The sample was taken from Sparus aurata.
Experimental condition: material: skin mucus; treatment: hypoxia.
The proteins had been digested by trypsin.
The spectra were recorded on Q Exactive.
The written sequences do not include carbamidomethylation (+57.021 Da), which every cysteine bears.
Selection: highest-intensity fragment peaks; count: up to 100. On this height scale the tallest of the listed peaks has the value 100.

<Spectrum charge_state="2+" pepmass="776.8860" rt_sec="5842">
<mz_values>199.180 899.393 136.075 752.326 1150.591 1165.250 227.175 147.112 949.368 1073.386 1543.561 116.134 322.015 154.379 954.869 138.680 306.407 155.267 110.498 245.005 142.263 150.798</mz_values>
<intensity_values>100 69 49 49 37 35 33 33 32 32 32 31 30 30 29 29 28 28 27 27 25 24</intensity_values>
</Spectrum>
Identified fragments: 147.112 = y1 +K | 752.326 = y7 | 899.393 = y8 +F | 227.175 = b2 +LI | 199.180 = a2
ID: LIAENIFSQGMDSK
Reliability: good, 90%
Next best: none
PTMs: none
Formula: C67H109N17O23S
Theoretical neutral mass: 1551.7603 Da
Precursor mass error: -1.8 ppm
Share of listed intensity explained: 35%
Backbone bonds with an ion: 4 of 13
Precursor neutral mass: 1551.757 Da
Residues the ladder does not order: A3-I6, S8-S13